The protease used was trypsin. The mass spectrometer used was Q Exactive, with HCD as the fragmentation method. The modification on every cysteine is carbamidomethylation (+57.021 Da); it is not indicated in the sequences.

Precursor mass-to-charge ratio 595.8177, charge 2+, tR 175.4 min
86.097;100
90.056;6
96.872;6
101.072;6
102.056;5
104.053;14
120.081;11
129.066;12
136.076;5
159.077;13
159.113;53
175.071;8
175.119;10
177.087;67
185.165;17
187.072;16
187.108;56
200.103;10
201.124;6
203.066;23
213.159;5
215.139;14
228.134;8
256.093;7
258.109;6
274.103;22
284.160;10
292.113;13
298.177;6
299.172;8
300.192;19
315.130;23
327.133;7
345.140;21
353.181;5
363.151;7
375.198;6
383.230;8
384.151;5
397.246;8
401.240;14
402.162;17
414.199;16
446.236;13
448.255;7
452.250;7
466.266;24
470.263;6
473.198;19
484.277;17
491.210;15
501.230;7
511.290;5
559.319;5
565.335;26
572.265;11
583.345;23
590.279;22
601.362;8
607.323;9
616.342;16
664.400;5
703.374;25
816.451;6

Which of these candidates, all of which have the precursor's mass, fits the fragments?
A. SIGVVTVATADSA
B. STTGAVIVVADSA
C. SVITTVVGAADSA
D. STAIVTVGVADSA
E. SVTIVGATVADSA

Candidate C. Matched b and y ions per candidate: 5 for A, 4 for B, 10 for C, 4 for D and 6 for E.

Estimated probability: 99%
Fragment assignments: 90.06: y1+, 177.09: y2+, 292.11: y3+, 363.15: y4+, 491.21: y6+, 590.28: y7+, 187.11: b2+, 300.19: b3+, 401.24: b4+, 601.36: b6+, 159.08: y2-H2O+, 274.10: y3-H2O+, 345.14: y4-H2O+, 473.20: y6-H2O+, 572.27: y7-H2O+, 383.23: b4-H2O+, 484.28: b5-H2O+, 583.35: b6-H2O+, 159.11: a2+, 101.07: int GA-CO, 129.07: int GA, 175.07: int DS-CO, 185.17: int VI-CO, 187.07: int AD, 200.10: int GAA, 201.12: int TV, 203.07: int DS, 213.16: int VI, 215.14: int IT, 228.13: int VGA, 258.11: int AAD, 299.17: int VGAA, 315.13: int GAAD, 86.10: Imm-L/I